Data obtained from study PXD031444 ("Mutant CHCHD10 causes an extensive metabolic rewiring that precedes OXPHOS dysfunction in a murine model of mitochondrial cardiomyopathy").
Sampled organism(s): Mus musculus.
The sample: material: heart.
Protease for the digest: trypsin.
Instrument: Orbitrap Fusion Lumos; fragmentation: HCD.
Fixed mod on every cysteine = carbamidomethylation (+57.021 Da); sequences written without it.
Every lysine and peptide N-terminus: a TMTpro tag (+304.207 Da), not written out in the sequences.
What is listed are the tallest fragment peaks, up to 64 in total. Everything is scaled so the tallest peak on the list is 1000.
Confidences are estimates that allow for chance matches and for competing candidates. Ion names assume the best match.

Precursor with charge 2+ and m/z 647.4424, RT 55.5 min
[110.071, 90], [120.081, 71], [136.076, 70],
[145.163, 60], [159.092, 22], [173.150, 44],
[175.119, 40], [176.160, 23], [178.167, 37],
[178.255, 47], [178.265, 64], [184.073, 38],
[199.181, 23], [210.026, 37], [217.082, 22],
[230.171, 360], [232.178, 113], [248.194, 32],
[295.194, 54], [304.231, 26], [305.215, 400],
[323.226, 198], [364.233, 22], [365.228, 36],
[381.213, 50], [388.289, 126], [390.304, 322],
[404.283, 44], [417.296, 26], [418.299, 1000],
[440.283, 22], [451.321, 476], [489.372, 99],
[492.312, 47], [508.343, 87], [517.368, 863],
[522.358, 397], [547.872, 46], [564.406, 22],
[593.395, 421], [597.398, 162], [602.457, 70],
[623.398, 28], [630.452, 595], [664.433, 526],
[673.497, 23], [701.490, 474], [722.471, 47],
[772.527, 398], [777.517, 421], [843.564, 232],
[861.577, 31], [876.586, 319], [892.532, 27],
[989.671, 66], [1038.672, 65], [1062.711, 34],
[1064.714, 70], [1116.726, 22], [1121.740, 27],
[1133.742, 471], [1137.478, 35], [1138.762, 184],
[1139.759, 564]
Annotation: 451.321 y1+; 522.358 y2+; 593.395 y3+; 664.433 y4+; 777.517 y5+; 876.586 y6+; 418.299 b1+; 517.368 b2+; 630.452 b3+; 701.490 b4+; 772.527 b5+; 843.564 b6+; 390.304 a1+; 489.372 a2+; 602.457 a3+; 673.497 a4+; 305.215 cleaved tag
Sequences that fit: {"LVIAAAK": 0.98}
Modified residues: only the fixed ones | Theoretical neutral mass: 1292.8677 Da | Explained intensity: 65% | Cleavages seen: 6 of 6 | Measured neutral mass: 1292.870 Da | Residues the ladder does not order: none